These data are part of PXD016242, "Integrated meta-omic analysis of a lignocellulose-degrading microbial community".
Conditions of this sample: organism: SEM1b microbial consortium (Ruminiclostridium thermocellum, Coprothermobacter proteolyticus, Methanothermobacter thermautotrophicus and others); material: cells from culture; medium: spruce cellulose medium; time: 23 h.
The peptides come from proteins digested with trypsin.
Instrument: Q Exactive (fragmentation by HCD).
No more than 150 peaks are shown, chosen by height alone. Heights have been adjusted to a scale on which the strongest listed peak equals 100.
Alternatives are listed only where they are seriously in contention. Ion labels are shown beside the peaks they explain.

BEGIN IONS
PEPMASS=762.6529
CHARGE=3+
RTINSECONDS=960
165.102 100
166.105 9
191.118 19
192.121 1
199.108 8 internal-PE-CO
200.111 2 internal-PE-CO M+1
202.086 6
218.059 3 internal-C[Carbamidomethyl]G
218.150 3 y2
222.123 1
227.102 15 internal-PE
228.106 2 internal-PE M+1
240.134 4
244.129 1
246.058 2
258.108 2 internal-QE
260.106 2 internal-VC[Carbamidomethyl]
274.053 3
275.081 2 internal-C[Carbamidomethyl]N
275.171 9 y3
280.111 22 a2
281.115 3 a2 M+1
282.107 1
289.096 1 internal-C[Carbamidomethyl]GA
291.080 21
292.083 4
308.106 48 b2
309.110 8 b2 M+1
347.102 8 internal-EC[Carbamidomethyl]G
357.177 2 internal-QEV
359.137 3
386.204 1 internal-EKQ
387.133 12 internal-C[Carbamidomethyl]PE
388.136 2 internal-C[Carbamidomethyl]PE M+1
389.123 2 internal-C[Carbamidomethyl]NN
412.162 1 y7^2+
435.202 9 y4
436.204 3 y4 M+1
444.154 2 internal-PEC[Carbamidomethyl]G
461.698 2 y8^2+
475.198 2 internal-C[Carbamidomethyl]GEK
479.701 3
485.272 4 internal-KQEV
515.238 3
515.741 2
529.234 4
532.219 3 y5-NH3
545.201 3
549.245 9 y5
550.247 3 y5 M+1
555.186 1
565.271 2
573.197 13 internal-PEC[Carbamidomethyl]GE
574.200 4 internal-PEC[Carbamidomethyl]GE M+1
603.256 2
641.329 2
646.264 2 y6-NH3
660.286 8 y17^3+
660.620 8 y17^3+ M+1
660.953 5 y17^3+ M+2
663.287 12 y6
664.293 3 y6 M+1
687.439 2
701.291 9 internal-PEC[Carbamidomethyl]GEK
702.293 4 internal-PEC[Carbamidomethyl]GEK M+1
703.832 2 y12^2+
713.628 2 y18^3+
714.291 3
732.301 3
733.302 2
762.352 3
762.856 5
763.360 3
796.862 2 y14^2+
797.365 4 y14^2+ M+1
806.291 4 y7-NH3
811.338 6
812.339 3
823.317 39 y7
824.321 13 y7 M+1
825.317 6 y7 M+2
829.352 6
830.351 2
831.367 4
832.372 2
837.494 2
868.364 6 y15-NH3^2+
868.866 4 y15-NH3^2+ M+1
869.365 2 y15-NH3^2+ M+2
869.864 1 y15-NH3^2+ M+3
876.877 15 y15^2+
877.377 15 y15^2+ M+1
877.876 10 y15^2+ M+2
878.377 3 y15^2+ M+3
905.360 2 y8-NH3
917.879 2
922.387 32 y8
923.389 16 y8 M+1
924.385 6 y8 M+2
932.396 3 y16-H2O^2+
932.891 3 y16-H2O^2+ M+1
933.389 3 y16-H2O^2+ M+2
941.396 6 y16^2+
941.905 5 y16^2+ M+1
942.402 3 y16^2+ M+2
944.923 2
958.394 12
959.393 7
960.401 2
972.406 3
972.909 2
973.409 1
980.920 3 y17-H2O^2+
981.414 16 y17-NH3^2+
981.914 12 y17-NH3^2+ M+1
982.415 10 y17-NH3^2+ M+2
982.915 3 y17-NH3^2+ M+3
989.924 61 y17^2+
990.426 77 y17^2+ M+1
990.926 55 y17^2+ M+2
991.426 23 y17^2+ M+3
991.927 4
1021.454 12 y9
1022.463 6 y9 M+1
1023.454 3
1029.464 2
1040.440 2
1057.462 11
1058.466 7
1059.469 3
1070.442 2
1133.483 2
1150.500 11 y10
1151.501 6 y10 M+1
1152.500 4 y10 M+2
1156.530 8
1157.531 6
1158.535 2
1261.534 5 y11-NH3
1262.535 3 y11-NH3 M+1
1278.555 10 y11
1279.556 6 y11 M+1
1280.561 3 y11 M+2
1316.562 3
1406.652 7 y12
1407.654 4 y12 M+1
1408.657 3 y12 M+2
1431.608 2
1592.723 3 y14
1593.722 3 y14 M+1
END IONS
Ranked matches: {"FC[Carbamidomethyl]PEC[Carbamidomethyl]GEKQEVVC[Carbamidomethyl]NNC[Carbamidomethyl]GAK": "99%"}
Molecular formula: C91H144N28O33S4; Bonds covered: 16 of 18; Protein: Membrane protease subunit, stomatin/prohibitin family, contains C-terminal Zn-ribbon domain (Cthe_1756, A3DG98); Protein positions: 354-372; Organism: Acetivibrio thermocellus; Measured neutral mass: 2284.937 Da; Order not shown by the fragments: G6-E7, A18-K19